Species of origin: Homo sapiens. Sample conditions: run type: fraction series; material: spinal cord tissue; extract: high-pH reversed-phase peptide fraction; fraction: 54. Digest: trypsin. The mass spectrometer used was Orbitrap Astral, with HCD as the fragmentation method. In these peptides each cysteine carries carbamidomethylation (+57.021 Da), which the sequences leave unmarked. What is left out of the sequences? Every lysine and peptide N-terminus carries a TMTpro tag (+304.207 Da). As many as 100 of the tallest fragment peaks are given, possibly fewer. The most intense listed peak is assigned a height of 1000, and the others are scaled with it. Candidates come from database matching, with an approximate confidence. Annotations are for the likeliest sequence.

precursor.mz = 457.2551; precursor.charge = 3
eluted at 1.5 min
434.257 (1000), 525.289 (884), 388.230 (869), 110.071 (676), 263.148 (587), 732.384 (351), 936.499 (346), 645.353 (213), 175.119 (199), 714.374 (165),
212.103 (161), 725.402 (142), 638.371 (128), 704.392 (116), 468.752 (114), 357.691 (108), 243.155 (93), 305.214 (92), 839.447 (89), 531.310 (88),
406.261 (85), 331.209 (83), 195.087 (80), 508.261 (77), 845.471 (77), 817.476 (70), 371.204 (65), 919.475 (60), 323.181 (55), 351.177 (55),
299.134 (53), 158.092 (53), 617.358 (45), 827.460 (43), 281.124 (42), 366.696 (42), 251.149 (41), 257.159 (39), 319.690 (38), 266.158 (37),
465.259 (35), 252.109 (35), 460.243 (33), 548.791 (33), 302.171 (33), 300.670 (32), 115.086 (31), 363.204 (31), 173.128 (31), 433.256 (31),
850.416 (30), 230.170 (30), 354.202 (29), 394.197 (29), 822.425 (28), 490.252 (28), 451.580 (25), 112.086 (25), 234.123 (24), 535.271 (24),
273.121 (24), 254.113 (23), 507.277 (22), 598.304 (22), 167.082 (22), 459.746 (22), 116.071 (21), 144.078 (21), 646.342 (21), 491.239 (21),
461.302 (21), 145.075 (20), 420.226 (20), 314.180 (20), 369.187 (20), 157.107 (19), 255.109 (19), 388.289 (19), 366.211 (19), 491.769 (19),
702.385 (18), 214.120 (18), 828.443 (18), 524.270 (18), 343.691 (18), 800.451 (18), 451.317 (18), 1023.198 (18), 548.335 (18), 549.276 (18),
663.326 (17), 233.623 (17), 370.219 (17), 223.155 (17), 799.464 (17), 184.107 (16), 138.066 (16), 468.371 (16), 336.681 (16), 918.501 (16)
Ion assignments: 175.119 y1 | 331.209 y3 | 388.230 y4 | 525.289 y5 | 263.148 y5 2+ | 638.371 y6 | 319.690 y6 2+ | 725.402 y7 | 363.204 y7 2+ | 839.447 y8 | 420.226 y8 2+ | 936.499 y9 | 468.752 y9 2+ | 434.257 b1 | 531.310 b2 | 645.353 b3 | 732.384 b4 | 845.471 b5 | 491.769 b6 2+ | 548.791 b8 2+ | 157.107 y1-H2O | 158.092 y1-NH3 | 257.159 y2-NH3 | 314.180 y3-NH3 | 370.219 y4-H2O | 371.204 y4-NH3 | 508.261 y5-NH3 | 354.202 y7-H2O 2+ | 822.425 y8-NH3 | 919.475 y9-NH3 | 459.746 y9-H2O 2+ | 460.243 y9-NH3 2+ | 714.374 b4-H2O | 827.460 b5-H2O | 828.443 b5-NH3 | 406.261 a1 | 617.358 a3 | 704.392 a4 | 817.476 a5 | 451.580 precursor-NH3 3+ | 184.107 internal PN-CO | 195.087 internal HG | 212.103 internal PN | 214.120 internal GGV | 223.155 internal LH-CO | 251.149 internal LH | 252.109 internal HGG | 281.124 internal PNS-H2O | 299.134 internal PNS | 351.177 internal HGGV | 549.276 internal PNSLH | 110.071 imm H | 112.086 imm R-NH3 | 305.214 tag ion
Best hit: EPNSLHGGVR - near certain
Chemical formula: C52[13C]7H97N17[15N]2O18 | Matched intensity: 86% | Backbone bonds with an ion: 9 of 9 | Protein match: Galactose mutarotase (GALM, Q96C23) | Observed mass: 1368.743 Da | Order not shown by the fragments: none